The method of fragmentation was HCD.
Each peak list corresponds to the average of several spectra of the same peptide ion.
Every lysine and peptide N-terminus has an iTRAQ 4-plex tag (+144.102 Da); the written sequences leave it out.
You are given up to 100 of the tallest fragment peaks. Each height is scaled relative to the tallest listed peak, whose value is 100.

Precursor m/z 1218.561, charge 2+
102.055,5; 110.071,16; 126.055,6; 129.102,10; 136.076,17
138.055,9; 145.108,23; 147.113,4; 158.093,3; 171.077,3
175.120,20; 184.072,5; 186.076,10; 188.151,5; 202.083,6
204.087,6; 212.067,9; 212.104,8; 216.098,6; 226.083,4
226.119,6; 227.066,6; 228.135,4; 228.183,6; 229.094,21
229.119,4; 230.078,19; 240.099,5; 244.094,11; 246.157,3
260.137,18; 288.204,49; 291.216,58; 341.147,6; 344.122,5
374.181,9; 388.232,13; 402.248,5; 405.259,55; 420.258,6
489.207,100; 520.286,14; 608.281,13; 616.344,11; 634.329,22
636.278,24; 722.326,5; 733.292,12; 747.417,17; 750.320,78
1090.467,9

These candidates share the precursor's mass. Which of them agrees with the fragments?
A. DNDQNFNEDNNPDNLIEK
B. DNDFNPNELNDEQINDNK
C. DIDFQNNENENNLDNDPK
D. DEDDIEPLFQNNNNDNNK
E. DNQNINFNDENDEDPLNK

Answer B: DNDFNPNELNDEQINDNK.

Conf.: firm, 99%
Peaks accounted for: 102.055: imm. E, 145.108: cleaved tag, 202.083: internal-ND-CO, 212.104: internal-NP, 216.098: internal-NE-CO, 226.083: internal-NE-H2O, 228.135: internal-LN, 230.078: internal-ND, 244.094: internal-NE, 260.137: b1, 291.216: y1, 341.147: internal-PNE, 344.122: internal-NDN, 374.181: b2, 388.232: y2-NH3, 405.259: y2, 489.207: b3, 520.286: y3, 608.281: a4, 634.329: y4, 636.278: b4, 722.326: a5, 733.292: b5-NH3, 747.417: y5, 750.320: b5, 1090.467: b8